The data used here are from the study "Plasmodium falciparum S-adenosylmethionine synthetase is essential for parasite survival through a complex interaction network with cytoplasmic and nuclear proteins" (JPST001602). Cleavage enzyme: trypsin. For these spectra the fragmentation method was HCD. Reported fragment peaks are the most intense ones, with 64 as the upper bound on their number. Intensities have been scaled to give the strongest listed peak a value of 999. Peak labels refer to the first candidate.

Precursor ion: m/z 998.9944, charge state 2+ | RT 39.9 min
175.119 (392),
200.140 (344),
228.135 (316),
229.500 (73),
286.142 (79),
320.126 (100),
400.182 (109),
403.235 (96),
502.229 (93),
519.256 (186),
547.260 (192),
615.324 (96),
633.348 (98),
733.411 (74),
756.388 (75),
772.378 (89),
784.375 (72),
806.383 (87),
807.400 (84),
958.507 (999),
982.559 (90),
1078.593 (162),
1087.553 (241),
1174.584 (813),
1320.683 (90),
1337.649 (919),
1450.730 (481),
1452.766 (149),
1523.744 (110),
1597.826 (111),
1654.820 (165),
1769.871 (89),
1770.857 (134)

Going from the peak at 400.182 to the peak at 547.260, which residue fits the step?
The two peaks differ by 147.078; this matches phenylalanine (F), residue mass 147.068.

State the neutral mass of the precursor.
1995.974 Da. Working: subtract the proton mass 1.00728 from the m/z, then multiply by 2.

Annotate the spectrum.
175.119 y1
403.235 y3
633.348 y5
958.507 y8
1087.553 y9
1174.584 y10
1337.649 y11
1450.730 y12
1597.826 y13
1654.820 y14
1769.871 y15
228.135 b2
400.182 b4
547.260 b5
615.324 y5-H2O
806.383 b7-NH3
200.140 a2
519.256 a5
286.142 internal LDG
320.126 internal DGF

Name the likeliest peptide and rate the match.
NLDGFLYSEPEVMVIDR
Probability correct: 99%